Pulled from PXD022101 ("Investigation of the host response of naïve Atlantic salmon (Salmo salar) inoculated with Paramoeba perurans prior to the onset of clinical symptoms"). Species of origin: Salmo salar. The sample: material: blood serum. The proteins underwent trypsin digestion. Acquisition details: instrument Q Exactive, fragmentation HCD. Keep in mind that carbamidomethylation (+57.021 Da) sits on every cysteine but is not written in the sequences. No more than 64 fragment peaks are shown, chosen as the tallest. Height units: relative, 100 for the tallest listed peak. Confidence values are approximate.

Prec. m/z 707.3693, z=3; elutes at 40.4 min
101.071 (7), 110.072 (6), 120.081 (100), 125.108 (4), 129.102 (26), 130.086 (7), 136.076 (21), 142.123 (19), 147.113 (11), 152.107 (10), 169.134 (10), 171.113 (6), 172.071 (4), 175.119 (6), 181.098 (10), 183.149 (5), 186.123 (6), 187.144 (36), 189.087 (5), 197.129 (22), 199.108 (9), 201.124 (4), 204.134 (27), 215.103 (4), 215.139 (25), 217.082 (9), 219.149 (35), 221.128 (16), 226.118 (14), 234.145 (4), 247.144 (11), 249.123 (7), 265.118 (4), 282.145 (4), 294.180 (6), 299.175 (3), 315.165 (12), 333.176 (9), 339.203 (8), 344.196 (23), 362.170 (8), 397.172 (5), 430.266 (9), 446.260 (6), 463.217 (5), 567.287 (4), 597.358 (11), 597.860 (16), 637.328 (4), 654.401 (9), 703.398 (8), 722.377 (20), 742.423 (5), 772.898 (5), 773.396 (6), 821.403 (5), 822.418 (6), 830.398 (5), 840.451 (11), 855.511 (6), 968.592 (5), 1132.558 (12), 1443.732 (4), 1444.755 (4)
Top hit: LTFVDTPTIYEHGSIIEGK (near certain)
Molecular formula: C97H150N22O31 | Share of listed intensity explained: 73% | Protein: Alpha-2-macroglobulin isoform X1 (LOC106612536, A0ABM3FAW8) | Protein positions: 359-377 | Organism: Salmo salar | Neutral mass: 2119.086 Da
Marked peaks: F immonium 120.081, a2 187.144, int. FV-28 219.149, y2 204.134, y1-18 129.102, b2 215.139, b3-18 344.196, b2-18 197.129, Y immonium 136.076, y13(2+) 722.377, int. TF-28 221.128, y3-18 315.165, y10 1132.558, int. FV 247.144, y1 147.113, y8 840.451, int. TP-18 181.098, y3 333.176, int. DT 217.082, int. TP 199.108, y7 703.398, int. FVD 362.170, int. TF 249.123, y1-17 130.086, y14(2+) M+1 773.396, int. TP-28 171.113, H immonium 110.072, y2-18 186.123, y4 446.260, y14(2+) 772.898, y15-18(2+) 821.403, int. TFVD 463.217, int. DT-28 189.087, int. VD 215.103, int. SI 201.124, y13 1443.732